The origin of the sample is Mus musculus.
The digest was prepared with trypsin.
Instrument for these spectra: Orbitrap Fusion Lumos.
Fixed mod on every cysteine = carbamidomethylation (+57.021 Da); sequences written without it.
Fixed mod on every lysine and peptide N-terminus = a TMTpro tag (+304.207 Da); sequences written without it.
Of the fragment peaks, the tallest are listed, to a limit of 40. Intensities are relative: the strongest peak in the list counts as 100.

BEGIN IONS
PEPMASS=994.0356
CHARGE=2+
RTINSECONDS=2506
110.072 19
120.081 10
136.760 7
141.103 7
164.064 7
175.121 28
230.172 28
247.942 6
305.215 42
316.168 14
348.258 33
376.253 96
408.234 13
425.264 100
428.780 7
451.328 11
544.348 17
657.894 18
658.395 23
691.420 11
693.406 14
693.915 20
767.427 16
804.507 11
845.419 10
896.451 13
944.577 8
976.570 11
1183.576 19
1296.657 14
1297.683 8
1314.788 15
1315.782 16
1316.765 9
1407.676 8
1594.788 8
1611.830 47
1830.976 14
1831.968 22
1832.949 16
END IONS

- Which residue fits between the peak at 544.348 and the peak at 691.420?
  The separation is 147.072, consistent with phenylalanine (F) at residue mass 147.068.

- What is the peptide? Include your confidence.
  APAFLSAEEVQDHLR (confidence 99%)

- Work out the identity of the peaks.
    110.072 immonium H
  120.081 immonium F
  175.121 y1
  305.215 tag ion
  316.168 int(PAF)
  348.258 a1
  376.253 b1
  408.234 y3-NH3
  425.264 y3
  544.348 b3
  691.420 b4
  767.427 y6
  804.507 b5
  896.451 y7
  944.577 b7-H2O
  1183.576 y10
  1296.657 y11
  1594.788 y14-NH3
  1611.830 y14

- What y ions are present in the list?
  y1, y3, y6, y7, y10, y11 and y14.

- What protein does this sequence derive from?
  Ketimine reductase mu-crystallin (Crym, O54983), residues 4 to 18.